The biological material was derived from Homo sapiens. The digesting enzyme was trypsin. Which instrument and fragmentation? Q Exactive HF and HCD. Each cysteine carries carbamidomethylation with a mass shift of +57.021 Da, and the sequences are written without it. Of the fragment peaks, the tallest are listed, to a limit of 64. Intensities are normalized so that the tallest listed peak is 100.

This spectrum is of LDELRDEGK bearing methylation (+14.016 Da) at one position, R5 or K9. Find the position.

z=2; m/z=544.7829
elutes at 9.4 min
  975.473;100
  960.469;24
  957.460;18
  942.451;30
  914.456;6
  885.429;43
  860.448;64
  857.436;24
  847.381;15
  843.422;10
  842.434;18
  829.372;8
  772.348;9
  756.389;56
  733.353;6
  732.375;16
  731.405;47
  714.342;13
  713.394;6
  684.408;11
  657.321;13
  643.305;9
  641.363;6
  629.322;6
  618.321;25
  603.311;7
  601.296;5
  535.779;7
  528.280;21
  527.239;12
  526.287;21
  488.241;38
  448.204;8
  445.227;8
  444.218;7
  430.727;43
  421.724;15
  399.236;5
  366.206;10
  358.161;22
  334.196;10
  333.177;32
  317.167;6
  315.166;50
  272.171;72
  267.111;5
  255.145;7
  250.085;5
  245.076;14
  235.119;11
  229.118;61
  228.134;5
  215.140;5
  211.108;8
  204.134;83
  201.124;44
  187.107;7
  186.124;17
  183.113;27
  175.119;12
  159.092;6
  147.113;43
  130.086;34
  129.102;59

For y2 at 204.134, b6 at 756.389 and b7 at 885.429, R5 gives a match and placement on K9 gives none. It sits on R5: LDELR[Methyl]DEGK.

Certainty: fairly high, 85%
Identified fragments:
y1-H2O	129.102
y1-NH3	130.086
y1	147.113
y2-H2O	186.124
y2-NH3	187.107
a2	201.124
y2	204.134
b2-H2O	211.108
b2	229.118
internal-DE	245.076
y3-H2O	315.166
y3	333.177
b3	358.161
y6 2+	366.206
internal-LR[Methyl]D	399.236
y7-H2O 2+	421.724
y7 2+	430.727
y4	448.204
y8 2+	488.241
internal-DELR[Methyl]	528.280
parent-H2O 2+	535.779
y5-NH3	601.296
y5	618.321
b5	641.363
y6-H2O	713.394
y6	731.405
b6	756.389
y7-H2O	842.434
y7-NH3	843.422
a7	857.436
y7	860.448
b7	885.429
a8	914.456
b8	942.451
y8-H2O	957.460
y8	975.473